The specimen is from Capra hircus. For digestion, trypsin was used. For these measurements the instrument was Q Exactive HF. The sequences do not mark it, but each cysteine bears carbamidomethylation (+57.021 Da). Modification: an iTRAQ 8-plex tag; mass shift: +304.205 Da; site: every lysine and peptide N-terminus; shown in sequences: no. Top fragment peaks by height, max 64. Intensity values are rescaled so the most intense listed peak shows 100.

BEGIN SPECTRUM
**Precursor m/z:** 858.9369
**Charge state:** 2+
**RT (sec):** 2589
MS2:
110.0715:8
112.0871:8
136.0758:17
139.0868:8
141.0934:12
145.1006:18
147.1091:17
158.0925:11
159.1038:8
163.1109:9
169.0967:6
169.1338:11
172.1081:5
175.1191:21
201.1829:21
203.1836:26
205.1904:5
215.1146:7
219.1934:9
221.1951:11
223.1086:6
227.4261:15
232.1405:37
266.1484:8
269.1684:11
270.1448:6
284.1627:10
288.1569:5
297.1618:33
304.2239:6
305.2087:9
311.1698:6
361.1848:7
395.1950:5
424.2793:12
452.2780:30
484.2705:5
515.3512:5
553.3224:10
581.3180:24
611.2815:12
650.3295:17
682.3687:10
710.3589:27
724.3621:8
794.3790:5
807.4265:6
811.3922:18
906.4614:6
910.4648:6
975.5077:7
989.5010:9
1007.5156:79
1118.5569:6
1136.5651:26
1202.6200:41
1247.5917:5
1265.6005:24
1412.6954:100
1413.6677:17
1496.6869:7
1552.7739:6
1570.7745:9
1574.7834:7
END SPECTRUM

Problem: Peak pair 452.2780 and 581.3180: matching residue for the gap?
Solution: Subtraction gives 129.0400, which matches the residue mass of glutamate (E) (129.0426).

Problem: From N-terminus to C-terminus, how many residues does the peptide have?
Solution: Residue count: 12.

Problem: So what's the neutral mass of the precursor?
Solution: Result 1715.859 Da; calc: (m/z − 1.00728) × 2.

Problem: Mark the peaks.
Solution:
* 112.09 = imm. R-NH3
* 136.08 = imm. Y
* 158.09 = y1-NH3
* 175.12 = y1
* 215.11 = y2-NH3
* 232.14 = y2
* 266.15 = internal PVS-H2O
* 270.14 = internal SLS-H2O
* 284.16 = internal PVS
* 288.16 = internal SLS
* 361.18 = y3
* 424.28 = a1
* 452.28 = b1
* 553.32 = a2
* 581.32 = b2
* 611.28 = y5
* 682.37 = a3
* 710.36 = b3
* 724.36 = y6
* 794.38 = y7-NH3
* 807.43 = b4
* 811.39 = y7
* 910.46 = y8
* 975.51 = b6-H2O
* 989.50 = y9-H2O
* 1007.52 = y9
* 1118.56 = y10-H2O
* 1136.57 = y10
* 1247.59 = y11-H2O
* 1265.60 = y11

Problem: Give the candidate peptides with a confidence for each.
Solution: FEEPVSLSYEGR - 99%

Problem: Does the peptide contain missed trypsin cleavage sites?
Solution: Missed cleavages: none.

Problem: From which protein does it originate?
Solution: Zona occludens protein 1 (TJP1, A0A452EZ72), residues 1138 to 1149.

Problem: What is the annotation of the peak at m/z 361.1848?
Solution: m/z 361.1848 corresponds to y3, i.e. the last 3 residues (EGR), charge 1+.